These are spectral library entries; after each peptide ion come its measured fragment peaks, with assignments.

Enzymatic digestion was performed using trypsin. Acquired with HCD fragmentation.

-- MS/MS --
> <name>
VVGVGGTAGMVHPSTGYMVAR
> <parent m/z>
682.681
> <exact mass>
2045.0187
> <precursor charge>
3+
(110.072,42) Imm-H, (120.081,19), (129.103,63) int VG-CO, (130.087,12)
(136.076,33) Imm-Y, (143.119,8) int VA-CO, (144.082,5), (147.113,18)
(157.097,9) int VG, (159.093,7), (171.114,5) int VA, (171.150,75) a2
(173.129,9), (175.120,27) y1, (183.150,7), (195.090,7)
(199.145,35) b2, (199.181,16), (200.144,5), (201.125,8)
(211.145,7), (215.140,4), (216.099,8) int GGT, (227.177,5)
(233.130,12), (235.121,4) int HP, (244.167,7), (256.167,36) b3
(261.125,8), (327.242,8), (457.185,5), (520.232,9)
(523.267,9), (550.767,9) y10-H2O²⁺, (556.252,5), (559.774,11) y10²⁺
(568.763,39), (589.243,6), (613.275,4), (625.303,5)
(660.322,5), (703.345,7) y13²⁺, (711.328,12), (738.866,4) y14²⁺
(739.362,5) y14²⁺ 13C, (747.357,13), (782.381,5), (797.398,5) y7
(817.895,5) y16²⁺, (837.400,6) y17-H2O²⁺, (838.401,6), (839.423,4)
(846.408,27) y17²⁺, (867.419,10), (876.400,15), (884.433,9) y8
(924.452,20) y19²⁺, (964.466,4) y9-NH3, (981.487,100) y9, (1039.459,8)
(1118.546,36) y10, (1136.516,24), (1217.615,12) y11, (1405.679,6) y13
Conf.: 99%

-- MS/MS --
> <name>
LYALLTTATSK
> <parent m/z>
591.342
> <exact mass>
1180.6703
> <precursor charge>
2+
(110.072,10), (118.069,37), (120.082,20), (129.103,24) y1-H2O
(130.087,12) y1-NH3, (136.076,100) Imm-Y, (141.103,6), (147.114,18) y1
(155.083,5) int TA-H2O, (157.098,6), (157.134,13) int AL-CO, (159.078,5)
(159.092,27), (173.094,5) int TA, (175.120,10), (181.099,6)
(185.093,13), (185.128,12) int AL, (197.129,5), (207.114,8) int YA-CO
(213.088,10), (221.129,12), (226.121,4), (226.458,5)
(228.136,6), (234.147,8) y2, (235.110,8) int YA, (246.129,6)
(249.161,72) a2, (254.115,7), (261.158,8), (274.121,17)
(277.156,43) b2, (292.130,4), (298.215,6) int ALL, (303.178,15)
(310.177,12), (335.194,11) y3, (348.193,29) b3, (373.190,14)
(406.231,10) y4, (422.243,7), (440.252,8), (471.300,5)
(507.279,14) y5, (545.294,7), (568.349,39), (586.299,10)
(588.301,5), (608.330,24) y6, (643.348,5), (644.352,7)
(658.381,7), (685.368,4), (714.388,8), (721.410,28) y7
(757.448,4), (782.419,31), (828.460,5), (834.498,16) y8
(849.450,5), (887.520,7) y9-H2O, (905.534,35) y9, (1068.594,7) y10
Conf.: 99%

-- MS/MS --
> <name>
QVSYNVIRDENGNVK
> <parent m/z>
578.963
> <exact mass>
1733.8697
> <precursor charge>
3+
(110.072,47), (129.103,58) y1-H2O, (130.087,42) y1-NH3, (136.076,74) Imm-Y
(138.092,8), (143.118,14), (147.114,75) y1, (155.118,12)
(164.070,7), (171.113,8), (175.120,11), (181.098,14)
(182.130,64), (183.114,100), (186.125,9), (200.140,54) a2
(210.124,20) b2-H2O, (211.107,9) b2-NH3, (223.109,53) int SY-CO, (228.136,9) b2
(239.116,13), (246.182,24) y2, (248.161,14), (251.104,12) int SY
(278.114,8) int YN, (288.204,8), (298.138,8) b3-NH3, (365.147,12) int SYN
(466.233,9) y8²⁺, (476.257,10), (522.779,19) y9²⁺, (568.790,14)
(572.316,20) y10²⁺, (572.811,9), (572.957,36) prec-H2O³⁺, (574.264,7) b5-H2O
(577.332,9), (581.332,26), (587.353,11), (620.821,11) y11-NH3²⁺
(629.333,56) y11²⁺, (655.432,11), (679.333,14) b12-H2O²⁺, (683.423,20)
(691.365,17), (702.363,12) y12-NH3²⁺, (710.864,21) y12²⁺, (722.346,7)
(736.352,34) b13-H2O²⁺, (745.874,10) y13-NH3²⁺, (746.368,10), (754.382,76) y13²⁺
(790.426,7), (898.438,10), (916.479,16), (976.512,8)
(1012.492,13), (1013.479,7), (1017.529,13), (1027.520,12) y9-NH3
(1148.542,9), (1262.585,21), (1333.654,11), (1361.652,8)
Conf.: 99%